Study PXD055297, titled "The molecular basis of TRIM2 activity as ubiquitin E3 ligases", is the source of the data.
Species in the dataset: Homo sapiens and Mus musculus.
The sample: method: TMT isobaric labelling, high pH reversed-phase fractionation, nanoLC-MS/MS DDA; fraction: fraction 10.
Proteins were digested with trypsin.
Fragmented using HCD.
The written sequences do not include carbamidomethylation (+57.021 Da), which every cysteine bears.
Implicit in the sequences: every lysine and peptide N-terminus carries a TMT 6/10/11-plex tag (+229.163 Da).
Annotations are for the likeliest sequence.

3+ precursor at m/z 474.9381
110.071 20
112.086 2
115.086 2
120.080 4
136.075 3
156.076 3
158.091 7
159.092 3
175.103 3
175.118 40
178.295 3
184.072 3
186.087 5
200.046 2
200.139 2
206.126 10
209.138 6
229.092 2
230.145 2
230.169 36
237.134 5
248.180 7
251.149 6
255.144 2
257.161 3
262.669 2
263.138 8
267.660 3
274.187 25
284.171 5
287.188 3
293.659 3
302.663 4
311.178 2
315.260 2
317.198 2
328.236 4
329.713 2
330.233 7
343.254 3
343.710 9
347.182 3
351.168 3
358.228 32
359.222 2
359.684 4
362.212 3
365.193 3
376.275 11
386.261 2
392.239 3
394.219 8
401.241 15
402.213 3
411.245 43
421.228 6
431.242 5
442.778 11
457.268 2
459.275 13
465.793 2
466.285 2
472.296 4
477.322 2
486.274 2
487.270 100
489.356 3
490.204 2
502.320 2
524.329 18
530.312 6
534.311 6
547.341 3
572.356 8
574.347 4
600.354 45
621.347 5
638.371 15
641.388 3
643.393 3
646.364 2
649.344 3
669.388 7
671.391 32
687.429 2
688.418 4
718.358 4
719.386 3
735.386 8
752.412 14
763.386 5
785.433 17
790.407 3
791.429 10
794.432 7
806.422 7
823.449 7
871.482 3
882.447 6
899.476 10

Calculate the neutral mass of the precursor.
The calculation (m/z − 1.00728) × 3 returns 1421.792 Da.

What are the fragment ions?
110.071 (Imm-H), 112.086 (Imm-R-NH3), 158.091 (y1-NH3), 175.118 (y1), 186.087 (int(AN)), 206.126 (y3²⁺), 209.138 (int(HV-CO)), 229.092 (int(NN)), 230.169 (tag ion), 237.134 (int(HV)), 251.149 (int(LH)), 257.161 (y2-NH3), 262.669 (y4²⁺), 274.187 (y2), 311.178 (y5-NH3²⁺), 330.233 (a1), 358.228 (b1), 365.193 (int(NLH)), 394.219 (y3-NH3), 411.245 (y3), 459.275 (a2), 487.270 (b2), 524.329 (y4), 572.356 (a3), 600.354 (b3), 621.347 (y5-NH3), 638.371 (y5), 643.393 (a4), 671.391 (b4), 735.386 (y6-NH3), 752.412 (y6), 785.433 (b5), 806.422 (y7-NH3), 823.449 (y7), 871.482 (a6), 882.447 (b6-NH3), 899.476 (b6)

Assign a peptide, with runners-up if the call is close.
QELANNLHVR - confident